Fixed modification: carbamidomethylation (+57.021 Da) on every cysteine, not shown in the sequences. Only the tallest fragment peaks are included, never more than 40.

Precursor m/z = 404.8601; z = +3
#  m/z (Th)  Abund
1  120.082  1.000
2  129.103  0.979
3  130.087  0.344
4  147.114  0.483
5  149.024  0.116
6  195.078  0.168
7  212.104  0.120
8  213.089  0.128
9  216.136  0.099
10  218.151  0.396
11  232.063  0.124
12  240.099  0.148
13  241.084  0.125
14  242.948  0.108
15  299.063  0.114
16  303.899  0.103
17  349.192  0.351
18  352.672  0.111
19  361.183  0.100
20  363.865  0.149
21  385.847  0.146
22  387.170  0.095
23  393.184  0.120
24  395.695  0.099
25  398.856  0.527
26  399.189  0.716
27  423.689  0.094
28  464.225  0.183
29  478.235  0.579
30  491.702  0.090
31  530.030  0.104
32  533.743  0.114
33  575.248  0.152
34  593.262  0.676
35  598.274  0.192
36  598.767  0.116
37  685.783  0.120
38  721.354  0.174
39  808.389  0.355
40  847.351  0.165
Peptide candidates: {"QEFSKEDMAK": 0.99}
Mods: none; Formula: C51H81N13O19S; Share of listed intensity explained: 80%; Source protein: 4'-phosphopantetheine phosphatase (PANK4, Q9NVE7); Neutral mass: 1211.558 Da
Matched peaks: 120.082 -> immonium F, 129.103 -> y1-H2O, 130.087 -> y1-NH3, 147.114 -> y1, 216.136 -> int. SK, 218.151 -> y2, 240.099 -> b2-H2O, 241.084 -> b2-NH3, 349.192 -> y3, 352.672 -> y6-NH3^2+, 361.183 -> y6^2+, 387.170 -> b3-H2O, 395.695 -> y7-H2O^2+, 398.856 -> precursor-H2O^3+, 399.189 -> precursor-NH3^3+, 423.689 -> b7-H2O^2+, 464.225 -> y4, 478.235 -> y8^2+, 533.743 -> y9-H2O^2+, 575.248 -> y5-H2O, 593.262 -> y5, 721.354 -> y6, 808.389 -> y7, 847.351 -> b7-NH3

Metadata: The biological source of the sample is Homo sapiens. Fragmentation type: HCD.